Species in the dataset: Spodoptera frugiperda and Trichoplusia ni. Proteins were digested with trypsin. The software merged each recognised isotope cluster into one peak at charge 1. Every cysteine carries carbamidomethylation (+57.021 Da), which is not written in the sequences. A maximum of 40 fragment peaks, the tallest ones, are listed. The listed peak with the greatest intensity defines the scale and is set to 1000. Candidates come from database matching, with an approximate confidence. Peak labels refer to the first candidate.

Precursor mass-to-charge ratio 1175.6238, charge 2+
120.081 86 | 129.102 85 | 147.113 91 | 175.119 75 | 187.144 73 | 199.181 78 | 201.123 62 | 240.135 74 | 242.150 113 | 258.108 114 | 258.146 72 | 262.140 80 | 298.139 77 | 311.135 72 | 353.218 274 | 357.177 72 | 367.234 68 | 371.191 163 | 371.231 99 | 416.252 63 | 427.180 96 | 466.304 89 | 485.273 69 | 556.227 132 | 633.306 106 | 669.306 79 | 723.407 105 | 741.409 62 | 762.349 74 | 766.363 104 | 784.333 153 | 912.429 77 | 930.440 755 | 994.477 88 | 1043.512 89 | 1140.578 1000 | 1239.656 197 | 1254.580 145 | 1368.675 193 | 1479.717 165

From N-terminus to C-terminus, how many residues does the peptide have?
Peptide length = 21 residues.

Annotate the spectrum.
1140.578 y10
930.440 y8
353.218 b4-H2O
1239.656 y11
1368.675 y12
1479.717 y13-NH3
371.191 int(IQE)
556.227 int(PAEEE)
258.108 int(QE)
242.150 int(IQ)
633.306 y5
723.407 b7-H2O
371.231 b4
427.180 int(PAEE)
147.113 y1
1043.512 y9
466.304 b5-H2O
129.102 y1-H2O
262.140 y2
669.306 int(PAEEEL)
298.139 int(PAE)
912.429 y8-H2O
240.135 int(GVT-H2O)
762.349 y6
258.146 int(GVT)
357.177 int(QEV)
741.409 b7
201.123 int(VT)

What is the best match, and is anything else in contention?
LGVTIQELQEVPLPAEEELDK, almost certain

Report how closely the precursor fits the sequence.
Expected m/z 1175.6230; deviation +0.6 ppm.

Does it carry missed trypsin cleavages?
No, none.

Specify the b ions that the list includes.
b4 and b7.